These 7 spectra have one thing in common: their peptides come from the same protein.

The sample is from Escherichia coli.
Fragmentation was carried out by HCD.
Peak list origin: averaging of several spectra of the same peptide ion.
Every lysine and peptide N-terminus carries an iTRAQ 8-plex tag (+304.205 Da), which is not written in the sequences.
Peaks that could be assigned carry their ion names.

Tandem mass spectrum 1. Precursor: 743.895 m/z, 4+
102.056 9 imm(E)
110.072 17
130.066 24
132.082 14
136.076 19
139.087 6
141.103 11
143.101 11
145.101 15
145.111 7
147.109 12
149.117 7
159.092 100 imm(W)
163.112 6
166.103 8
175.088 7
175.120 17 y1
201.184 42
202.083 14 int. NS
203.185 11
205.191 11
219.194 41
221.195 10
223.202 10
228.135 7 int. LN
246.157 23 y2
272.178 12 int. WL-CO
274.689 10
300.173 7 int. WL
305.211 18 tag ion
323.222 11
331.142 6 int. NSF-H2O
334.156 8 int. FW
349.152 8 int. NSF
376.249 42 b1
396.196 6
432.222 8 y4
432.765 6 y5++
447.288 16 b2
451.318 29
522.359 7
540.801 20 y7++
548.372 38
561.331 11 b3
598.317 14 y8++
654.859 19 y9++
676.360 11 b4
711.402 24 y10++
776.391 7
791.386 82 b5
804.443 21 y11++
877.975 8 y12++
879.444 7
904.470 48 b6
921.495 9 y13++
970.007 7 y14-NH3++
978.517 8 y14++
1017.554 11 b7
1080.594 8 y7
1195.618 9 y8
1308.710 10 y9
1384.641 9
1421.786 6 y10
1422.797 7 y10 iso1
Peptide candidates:
1. AANDDLLNSFWLLDSEKGEAR, probability 99%

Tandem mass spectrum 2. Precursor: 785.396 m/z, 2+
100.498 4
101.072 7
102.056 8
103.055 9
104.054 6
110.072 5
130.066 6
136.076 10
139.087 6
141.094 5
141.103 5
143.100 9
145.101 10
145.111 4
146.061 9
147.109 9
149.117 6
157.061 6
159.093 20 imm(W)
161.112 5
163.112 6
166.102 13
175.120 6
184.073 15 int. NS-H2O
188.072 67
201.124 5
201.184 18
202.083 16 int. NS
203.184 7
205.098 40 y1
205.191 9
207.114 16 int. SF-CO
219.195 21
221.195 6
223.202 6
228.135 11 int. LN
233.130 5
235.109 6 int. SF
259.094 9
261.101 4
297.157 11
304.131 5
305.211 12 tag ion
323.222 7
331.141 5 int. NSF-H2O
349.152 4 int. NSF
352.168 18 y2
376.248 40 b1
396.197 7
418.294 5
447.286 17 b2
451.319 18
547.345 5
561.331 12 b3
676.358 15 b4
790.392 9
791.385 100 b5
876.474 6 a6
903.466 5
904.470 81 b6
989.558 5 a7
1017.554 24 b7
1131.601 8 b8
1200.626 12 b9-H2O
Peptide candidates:
1. AANDDLLNSFW, probability 99%

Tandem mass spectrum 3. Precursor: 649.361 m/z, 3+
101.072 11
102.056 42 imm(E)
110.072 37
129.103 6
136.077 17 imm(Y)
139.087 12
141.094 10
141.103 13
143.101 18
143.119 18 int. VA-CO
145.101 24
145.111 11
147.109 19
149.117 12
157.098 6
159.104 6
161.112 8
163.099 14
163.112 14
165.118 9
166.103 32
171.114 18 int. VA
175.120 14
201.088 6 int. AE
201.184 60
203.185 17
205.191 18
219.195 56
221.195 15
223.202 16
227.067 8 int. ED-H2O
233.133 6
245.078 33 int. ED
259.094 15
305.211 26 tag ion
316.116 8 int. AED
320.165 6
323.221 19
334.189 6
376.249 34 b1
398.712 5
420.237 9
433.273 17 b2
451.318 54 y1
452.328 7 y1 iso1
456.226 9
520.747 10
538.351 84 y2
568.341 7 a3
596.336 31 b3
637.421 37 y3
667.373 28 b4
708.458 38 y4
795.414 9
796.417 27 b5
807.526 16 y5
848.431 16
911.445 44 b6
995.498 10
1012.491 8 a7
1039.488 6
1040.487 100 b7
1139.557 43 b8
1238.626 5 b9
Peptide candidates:
1. AGYAEDEVVAVSK, probability 99%

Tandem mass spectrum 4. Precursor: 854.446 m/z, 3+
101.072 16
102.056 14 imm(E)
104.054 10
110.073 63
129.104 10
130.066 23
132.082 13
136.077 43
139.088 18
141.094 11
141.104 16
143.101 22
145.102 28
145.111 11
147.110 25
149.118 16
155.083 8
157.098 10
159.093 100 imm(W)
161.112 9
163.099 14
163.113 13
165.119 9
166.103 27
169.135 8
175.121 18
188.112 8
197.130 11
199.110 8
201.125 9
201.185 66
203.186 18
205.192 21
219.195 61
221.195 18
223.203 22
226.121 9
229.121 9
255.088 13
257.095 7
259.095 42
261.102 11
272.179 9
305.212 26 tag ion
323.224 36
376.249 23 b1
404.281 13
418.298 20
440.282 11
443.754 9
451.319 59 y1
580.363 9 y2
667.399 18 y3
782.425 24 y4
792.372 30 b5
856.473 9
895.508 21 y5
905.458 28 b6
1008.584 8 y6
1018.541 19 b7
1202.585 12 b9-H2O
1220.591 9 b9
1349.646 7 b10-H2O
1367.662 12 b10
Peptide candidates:
1. AAN[Deamidated]DDLLN[Deamidated]SFWLLDSEK, probability 99%

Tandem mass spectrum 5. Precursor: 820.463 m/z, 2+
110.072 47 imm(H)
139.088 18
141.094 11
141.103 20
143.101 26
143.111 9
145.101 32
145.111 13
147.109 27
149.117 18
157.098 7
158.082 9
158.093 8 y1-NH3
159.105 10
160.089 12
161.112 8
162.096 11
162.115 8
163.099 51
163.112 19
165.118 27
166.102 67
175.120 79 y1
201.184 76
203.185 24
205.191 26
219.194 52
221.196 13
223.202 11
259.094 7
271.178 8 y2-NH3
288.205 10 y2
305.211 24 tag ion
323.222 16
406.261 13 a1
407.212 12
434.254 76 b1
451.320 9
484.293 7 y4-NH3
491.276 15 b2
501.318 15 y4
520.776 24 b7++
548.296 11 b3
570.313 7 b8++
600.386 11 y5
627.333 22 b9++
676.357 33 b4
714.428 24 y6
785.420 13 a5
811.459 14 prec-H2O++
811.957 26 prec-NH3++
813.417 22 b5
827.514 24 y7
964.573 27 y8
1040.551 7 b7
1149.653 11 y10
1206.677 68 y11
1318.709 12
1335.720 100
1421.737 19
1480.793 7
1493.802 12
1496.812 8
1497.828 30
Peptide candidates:
1. EGGQHLNVNVLR, probability 99%

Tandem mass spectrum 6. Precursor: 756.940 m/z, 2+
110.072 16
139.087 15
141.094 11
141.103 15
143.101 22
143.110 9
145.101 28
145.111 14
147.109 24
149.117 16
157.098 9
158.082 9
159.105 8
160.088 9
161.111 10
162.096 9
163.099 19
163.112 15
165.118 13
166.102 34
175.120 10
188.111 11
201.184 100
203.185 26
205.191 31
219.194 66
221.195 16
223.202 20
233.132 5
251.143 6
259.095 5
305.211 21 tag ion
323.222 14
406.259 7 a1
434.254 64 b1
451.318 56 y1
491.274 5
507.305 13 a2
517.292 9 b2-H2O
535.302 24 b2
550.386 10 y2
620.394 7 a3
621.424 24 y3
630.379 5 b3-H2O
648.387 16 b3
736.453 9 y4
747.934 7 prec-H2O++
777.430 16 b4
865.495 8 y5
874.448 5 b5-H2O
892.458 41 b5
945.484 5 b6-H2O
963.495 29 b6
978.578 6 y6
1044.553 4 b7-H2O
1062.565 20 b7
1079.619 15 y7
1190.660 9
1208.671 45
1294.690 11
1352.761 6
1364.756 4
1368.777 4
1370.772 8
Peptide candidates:
1. ETLEDAVK, probability 99%

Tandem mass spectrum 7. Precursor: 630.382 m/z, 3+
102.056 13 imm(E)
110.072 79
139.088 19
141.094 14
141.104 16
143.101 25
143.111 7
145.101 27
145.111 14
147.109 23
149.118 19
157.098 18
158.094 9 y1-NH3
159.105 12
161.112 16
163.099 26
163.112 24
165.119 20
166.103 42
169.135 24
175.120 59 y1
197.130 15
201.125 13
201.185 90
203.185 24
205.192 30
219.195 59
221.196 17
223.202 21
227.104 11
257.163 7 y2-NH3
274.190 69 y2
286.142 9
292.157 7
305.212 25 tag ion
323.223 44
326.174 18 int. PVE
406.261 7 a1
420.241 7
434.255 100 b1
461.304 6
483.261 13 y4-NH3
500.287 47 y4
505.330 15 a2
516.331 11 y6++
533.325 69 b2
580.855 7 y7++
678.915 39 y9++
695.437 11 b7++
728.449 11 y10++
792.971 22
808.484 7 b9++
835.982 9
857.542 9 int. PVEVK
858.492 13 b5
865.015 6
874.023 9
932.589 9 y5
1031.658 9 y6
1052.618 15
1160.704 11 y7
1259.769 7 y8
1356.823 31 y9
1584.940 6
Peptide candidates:
1. EVPVEVKPEVR, probability 99%

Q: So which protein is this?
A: Autonomous glycyl radical cofactor (grcA, P68066).

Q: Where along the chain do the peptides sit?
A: AANDDLLNSFW (10-20), AANDDLLNSFWLLDSEK (10-26), AANDDLLNSFWLLDSEKGEAR (10-30), AGYAEDEVVAVSK (36-48), EVPVEVKPEVR (56-66), EGGQHLNVNVLR (68-79), ETLEDAVK (81-88).

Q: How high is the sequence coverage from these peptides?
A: They cover 51% of the protein, 65 of its 127 residues.